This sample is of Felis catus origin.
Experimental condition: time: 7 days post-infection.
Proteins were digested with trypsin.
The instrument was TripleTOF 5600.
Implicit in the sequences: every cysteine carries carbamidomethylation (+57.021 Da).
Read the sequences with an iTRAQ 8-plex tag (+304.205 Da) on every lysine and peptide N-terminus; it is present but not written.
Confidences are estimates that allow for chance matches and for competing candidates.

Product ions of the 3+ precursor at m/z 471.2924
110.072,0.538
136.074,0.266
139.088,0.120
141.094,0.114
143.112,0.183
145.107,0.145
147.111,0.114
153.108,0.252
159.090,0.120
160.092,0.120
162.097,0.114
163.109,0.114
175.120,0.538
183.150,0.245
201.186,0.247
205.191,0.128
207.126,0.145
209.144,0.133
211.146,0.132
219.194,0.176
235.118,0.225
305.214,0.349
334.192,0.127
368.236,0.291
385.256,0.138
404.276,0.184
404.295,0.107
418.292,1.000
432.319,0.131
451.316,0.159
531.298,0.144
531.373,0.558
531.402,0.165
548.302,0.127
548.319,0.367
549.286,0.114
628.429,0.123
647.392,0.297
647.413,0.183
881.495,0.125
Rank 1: ILPHVYPIR 0.99
Mods: only the fixed ones
Calculated monoisotopic mass: 1410.8654 Da
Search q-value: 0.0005
Source protein: long-chain-fatty-acid--CoA ligase (SLC27A1, A0ABI8AAL1)
Residues: 412-420
Taxon: Felis catus
Measured neutral mass: 1410.855 Da
Stretches of unproven order: P7-I8
Peaks accounted for: 418.292 = b1 | 531.373 = b2 | 110.072 = immonium H | 175.120 = y1 | 548.319 = y4 | 305.214 = tag ion | 647.392 = y5 | 368.236 = y3-NH3 | 136.074 = immonium Y | 235.118 = internal PH | 531.298 = y4-NH3 | 385.256 = y3 | 881.495 = y7 | 628.429 = b3